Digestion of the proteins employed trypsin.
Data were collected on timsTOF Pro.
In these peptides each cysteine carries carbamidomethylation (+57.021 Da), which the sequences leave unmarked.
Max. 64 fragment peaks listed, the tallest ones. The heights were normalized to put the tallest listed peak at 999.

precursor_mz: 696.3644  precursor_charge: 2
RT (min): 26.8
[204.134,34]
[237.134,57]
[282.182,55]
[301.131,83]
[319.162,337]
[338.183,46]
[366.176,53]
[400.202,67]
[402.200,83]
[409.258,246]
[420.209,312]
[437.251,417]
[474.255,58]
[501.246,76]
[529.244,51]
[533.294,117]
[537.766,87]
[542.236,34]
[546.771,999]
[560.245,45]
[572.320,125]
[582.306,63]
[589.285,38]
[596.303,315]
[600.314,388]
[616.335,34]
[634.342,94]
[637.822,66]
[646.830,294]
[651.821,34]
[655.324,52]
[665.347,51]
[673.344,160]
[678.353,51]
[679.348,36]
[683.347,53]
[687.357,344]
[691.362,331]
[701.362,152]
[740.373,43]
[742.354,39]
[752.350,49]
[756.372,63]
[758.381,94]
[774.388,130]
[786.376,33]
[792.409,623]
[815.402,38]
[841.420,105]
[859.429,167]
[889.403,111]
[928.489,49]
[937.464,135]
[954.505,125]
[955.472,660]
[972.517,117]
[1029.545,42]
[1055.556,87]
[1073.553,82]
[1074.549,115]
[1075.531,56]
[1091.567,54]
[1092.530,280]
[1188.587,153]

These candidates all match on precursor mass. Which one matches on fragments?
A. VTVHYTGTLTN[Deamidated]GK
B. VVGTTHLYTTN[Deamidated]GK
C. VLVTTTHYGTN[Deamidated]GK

Best fit: A
Count the b and y ions that match: 20 for A, 7 for B and 7 for C.

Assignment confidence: near certain, 99%
Peak identities: 204.134: y_2 | 237.134: int VH | 282.182: b_3-H2O | 301.131: int HY | 319.162: y_3 | 338.183: int TVH | 402.200: y_4-H2O | 409.258: a_4 | 420.209: y_4 | 437.251: b_4 | 501.246: int TVHY | 533.294: y_5 | 537.766: y_10-H2O++ | 546.771: y_10++ | 572.320: a_5 | 582.306: b_5-H2O | 596.303: y_11++ | 600.314: b_5 | 616.335: y_6-H2O | 634.342: y_6 | 637.822: y_12-H2O++ | 646.830: y_12++ | 673.344: y_7-H2O | 683.347: b_6-H2O | 687.357: prec-H2O++ | 691.362: y_7 | 701.362: b_6 | 740.373: b_7-H2O | 758.381: b_7 | 792.409: y_8 | 841.420: b_8-H2O | 859.429: b_8 | 937.464: y_9-H2O | 954.505: b_9-H2O | 955.472: y_9 | 972.517: b_9 | 1055.556: b_10-H2O | 1073.553: b_10 | 1092.530: y_10 | 1188.587: b_11